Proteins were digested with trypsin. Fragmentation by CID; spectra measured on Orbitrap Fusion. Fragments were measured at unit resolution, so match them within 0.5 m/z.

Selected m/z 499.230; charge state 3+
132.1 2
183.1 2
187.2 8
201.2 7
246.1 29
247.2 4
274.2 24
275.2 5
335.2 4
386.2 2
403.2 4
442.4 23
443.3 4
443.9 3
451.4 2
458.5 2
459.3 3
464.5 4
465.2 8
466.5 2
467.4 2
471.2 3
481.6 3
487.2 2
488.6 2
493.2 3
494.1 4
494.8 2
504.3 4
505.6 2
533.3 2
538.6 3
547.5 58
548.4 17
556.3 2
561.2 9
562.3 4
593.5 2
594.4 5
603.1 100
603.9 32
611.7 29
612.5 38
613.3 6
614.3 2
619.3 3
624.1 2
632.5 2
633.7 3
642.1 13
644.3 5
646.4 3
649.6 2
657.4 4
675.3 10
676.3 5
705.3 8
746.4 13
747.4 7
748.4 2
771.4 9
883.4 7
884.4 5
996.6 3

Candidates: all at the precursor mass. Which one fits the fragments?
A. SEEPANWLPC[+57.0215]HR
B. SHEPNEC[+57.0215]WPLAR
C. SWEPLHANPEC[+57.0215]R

SWEPLHANPEC[+57.0215]R, labeled C. Ion types: b and y; matched: 1 for A, 4 for B and 13 for C.

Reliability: 99%
Assignments: y10-H2O^2 (603.1), y9^2 (547.5), a2 (246.1), y10^2 (611.7), b2 (274.2), y7^2 (442.4), y6 (746.4), y5 (675.3), y4 (561.2), y7 (883.4), y6+i (747.4), y5+i (676.3), y7+i (884.4), y2 (335.2), y5-H2O (657.4), b3 (403.2), y4+i (562.3), y8 (996.6)